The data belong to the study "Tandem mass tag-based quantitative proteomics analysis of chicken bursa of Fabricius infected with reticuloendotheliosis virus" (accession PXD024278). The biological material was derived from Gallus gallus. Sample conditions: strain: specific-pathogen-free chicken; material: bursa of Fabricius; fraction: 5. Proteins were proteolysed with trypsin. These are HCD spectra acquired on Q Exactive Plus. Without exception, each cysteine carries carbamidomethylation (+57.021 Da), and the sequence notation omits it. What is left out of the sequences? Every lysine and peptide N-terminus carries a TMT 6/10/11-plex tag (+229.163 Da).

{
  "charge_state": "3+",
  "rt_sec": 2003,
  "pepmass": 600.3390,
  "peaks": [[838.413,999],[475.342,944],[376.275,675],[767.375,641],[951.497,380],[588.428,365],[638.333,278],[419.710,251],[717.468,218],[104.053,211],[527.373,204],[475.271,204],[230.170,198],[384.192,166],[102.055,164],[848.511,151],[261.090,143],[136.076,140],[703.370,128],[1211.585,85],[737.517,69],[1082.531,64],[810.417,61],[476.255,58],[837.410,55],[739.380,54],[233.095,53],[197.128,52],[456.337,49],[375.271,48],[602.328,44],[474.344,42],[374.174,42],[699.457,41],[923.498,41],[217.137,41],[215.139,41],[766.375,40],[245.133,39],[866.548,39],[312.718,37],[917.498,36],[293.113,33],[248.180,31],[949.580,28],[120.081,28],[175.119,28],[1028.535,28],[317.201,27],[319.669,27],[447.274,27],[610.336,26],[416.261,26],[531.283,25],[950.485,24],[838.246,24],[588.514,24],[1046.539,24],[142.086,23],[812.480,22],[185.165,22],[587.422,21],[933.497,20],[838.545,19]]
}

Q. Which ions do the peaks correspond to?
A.
376.275  y1 +K
475.342  y2 +V
588.428  y3 +I
717.468  y4 +E
848.511  y5 +M
317.201  b1 +S
475.271  b3 +SA
638.333  b4 +Y
767.375  b5 +E
838.413  b6 +A
951.497  b7 +L
1082.531  b8 +M
1211.585  b9 +E
699.457  y4-H2O
447.274  a3
610.336  a4
739.380  a5
810.417  a6
923.498  a7
217.137  int. LM-CO
233.095  int. ME-CO
245.133  int. LM
261.090  int. ME
293.113  int. YE
374.174  int. LME
102.055  immonium E
104.053  immonium M
136.076  immonium Y
230.170  intact tag

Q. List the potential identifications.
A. SSAYEALMEIVK (prob. 99%)

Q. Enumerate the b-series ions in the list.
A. b1, b3, b4, b5, b6, b7, b8 and b9.